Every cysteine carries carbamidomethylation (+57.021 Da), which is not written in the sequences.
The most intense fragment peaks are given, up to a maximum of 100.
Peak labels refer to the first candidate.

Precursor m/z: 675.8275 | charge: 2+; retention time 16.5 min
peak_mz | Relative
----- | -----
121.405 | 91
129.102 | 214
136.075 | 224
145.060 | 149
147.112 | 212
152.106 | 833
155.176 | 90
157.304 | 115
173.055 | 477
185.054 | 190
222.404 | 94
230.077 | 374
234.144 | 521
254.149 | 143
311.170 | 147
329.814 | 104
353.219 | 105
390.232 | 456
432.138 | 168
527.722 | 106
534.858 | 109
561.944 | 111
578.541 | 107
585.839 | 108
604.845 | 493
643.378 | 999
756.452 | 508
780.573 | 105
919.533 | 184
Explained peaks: {"y1-H2O": 129.10, "immonium Y": 136.08, "a2": 145.06, "y1": 147.11, "b2": 173.06, "b3": 230.08, "y2": 234.14, "internal GK(cr)": 254.15, "internal GK(cr)G": 311.17, "internal K(cr)GV": 353.22, "y4": 390.23, "b5": 432.14, "y6": 643.38, "y7": 756.45, "y8": 919.53}
Possible sequences:
1) DGGSDYLGK(cr)GVSK (confidence 99%)
Monoisotopic mass: 1349.6463 Da
Error: -4.3 ppm
Bonds covered: 8 of 12
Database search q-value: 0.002
Neutral mass: 1349.640 Da
Stretches of unproven order: D1-G2, S4-D5, G8-K9, G10-V11

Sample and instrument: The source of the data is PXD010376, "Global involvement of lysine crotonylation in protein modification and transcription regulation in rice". Derived from Oryza sativa. The protein sample was treated with trypsin for digestion. Instrument and fragmentation method: Q Exactive, HCD.